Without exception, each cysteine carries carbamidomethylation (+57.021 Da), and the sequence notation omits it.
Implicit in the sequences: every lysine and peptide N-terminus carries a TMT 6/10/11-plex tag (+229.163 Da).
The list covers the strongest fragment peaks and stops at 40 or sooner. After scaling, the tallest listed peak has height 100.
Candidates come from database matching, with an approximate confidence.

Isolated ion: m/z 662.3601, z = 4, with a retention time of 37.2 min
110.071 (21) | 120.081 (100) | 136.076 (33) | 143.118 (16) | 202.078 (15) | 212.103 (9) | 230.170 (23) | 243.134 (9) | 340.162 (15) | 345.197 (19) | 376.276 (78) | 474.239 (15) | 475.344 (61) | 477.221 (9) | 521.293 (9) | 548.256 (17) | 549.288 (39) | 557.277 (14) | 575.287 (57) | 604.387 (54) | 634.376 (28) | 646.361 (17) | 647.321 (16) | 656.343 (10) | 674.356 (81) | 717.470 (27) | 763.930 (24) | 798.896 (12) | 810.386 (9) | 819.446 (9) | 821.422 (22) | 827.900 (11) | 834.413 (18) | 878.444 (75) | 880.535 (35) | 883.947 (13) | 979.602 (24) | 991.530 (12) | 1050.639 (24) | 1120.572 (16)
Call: DETVFGIEPNQHAVYLEVK
Confidence: 0.99
Lower-ranked matches: n/a
Elemental formula: C115[13C]8H190N26[15N]2O36
Theoretical neutral mass: 2645.4107 Da
Explained intensity: 88%
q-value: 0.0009
Measured neutral mass: 2645.411 Da
Cleavage: one end was not made by the enzyme
Stretches of unproven order: P9-H12
What each peak is: y1 376.276, y2 475.344, y3 604.387, y4 717.470, y5 880.535, y6 979.602, y7 1050.639, y11^2+ 763.930, b1 345.197, b2 474.239, b3 575.287, b4 674.356, b5 821.422, b6 878.444, b7 991.530, b8 1120.572, b12^2+ 798.896, b13^2+ 834.413, b14^2+ 883.947, y12-18^2+ 819.446, b3-18 557.277, b4-18 656.343, a4 646.361, int(PN) 212.103, int(IE) 243.134, int(PNQ) 340.162, int(PNQH) 477.221, int(PNQHA) 548.256, int(PNQHAV) 647.321, imm. H 110.071, imm. F 120.081, imm. Y 136.076, intact tag 230.170

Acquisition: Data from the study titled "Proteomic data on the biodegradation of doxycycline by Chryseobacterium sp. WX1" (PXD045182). The sample was taken from Chryseobacterium sp. P567. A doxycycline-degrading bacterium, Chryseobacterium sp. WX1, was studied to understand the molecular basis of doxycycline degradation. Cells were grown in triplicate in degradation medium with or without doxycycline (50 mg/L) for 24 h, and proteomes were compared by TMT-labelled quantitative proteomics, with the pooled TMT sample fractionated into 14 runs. Sample details: strain: WX1; material: cells; time: 24 h; medium: doxycycline degradation medium. The enzyme used for digestion was trypsin. Fragmentation: HCD; instrument: Orbitrap Exploris 480.